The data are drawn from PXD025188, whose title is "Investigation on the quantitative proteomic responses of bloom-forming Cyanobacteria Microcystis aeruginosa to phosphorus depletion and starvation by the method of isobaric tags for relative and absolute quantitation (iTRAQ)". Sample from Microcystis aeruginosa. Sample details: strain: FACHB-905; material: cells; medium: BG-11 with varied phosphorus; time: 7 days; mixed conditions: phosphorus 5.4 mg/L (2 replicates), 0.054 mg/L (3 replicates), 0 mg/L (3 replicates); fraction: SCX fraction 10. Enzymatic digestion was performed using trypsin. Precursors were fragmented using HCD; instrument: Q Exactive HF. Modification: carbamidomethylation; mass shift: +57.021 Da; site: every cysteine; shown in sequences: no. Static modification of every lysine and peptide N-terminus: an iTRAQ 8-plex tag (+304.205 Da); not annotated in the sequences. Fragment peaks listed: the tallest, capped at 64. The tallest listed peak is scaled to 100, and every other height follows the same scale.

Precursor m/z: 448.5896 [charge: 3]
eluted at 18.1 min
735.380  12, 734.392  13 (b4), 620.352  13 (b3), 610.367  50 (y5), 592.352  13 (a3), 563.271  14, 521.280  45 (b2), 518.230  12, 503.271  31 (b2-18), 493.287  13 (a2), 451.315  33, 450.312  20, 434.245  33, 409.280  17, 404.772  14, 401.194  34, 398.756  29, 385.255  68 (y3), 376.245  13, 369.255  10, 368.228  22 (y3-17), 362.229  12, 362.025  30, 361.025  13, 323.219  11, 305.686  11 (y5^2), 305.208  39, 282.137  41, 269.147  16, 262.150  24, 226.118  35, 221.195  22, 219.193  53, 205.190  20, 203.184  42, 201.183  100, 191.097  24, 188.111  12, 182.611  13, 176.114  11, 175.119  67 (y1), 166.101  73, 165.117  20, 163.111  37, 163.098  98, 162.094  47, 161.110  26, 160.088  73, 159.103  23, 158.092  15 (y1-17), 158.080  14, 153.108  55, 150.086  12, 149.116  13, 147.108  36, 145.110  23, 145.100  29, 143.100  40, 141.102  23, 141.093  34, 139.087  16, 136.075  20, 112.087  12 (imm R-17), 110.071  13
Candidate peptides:
#1 ESVNPQPLR (0.98)
PTMs: only the fixed ones | Elemental formula: C51[13C]7H98N17[15N]O18 | Monoisotopic mass: 1342.7512 Da | Share of listed intensity explained: 20% | Bond coverage: 5 of 8 | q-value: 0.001 | Source protein: Carboxysome shell protein CcmK (ccmK1, B0JVM2)